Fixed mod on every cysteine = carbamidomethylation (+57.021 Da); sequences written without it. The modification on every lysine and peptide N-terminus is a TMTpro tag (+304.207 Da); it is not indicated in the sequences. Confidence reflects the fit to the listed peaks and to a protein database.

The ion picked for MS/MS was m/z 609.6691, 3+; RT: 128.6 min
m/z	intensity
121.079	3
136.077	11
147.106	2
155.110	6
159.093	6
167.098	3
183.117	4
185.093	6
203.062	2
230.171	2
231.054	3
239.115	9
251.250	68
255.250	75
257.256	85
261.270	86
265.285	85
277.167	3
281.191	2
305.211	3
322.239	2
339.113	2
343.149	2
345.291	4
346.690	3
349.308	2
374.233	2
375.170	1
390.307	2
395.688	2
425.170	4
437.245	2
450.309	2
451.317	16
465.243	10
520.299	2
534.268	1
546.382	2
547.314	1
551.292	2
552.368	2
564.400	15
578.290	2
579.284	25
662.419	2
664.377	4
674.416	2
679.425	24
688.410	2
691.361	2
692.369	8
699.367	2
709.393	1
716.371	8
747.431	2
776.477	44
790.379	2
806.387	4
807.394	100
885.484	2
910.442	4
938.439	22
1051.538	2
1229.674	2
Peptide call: CNLDMIPDLK
Estimated confidence: secure
Modifications: only the fixed ones
Formula: C67[13C]14H137N15[15N]4O23S2
Intensity explained: 34%
Bond coverage: 9 of 9
Residues whose order the peaks leave open: none
Annotation: tag ion = 305.211; a1 = 437.245; y1 = 451.317; b1 = 465.243; a2 = 551.292; y2 = 564.400; b2 = 579.284; a3 = 664.377; y3 = 679.425; b3 = 692.369; y4 = 776.477; b4 = 807.394; a5 = 910.442; b5 = 938.439

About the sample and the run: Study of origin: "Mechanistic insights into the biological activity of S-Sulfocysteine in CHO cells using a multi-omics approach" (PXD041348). This sample is of Cricetulus griseus origin. Sample details: run type: fraction series; strain: CHO-K1 GS; material: cells; extract: tryptic peptides, high pH reversed-phase fraction; fraction: fraction 3. The protein sample was treated with trypsin for digestion. Mass spectrometer: timsTOF Pro.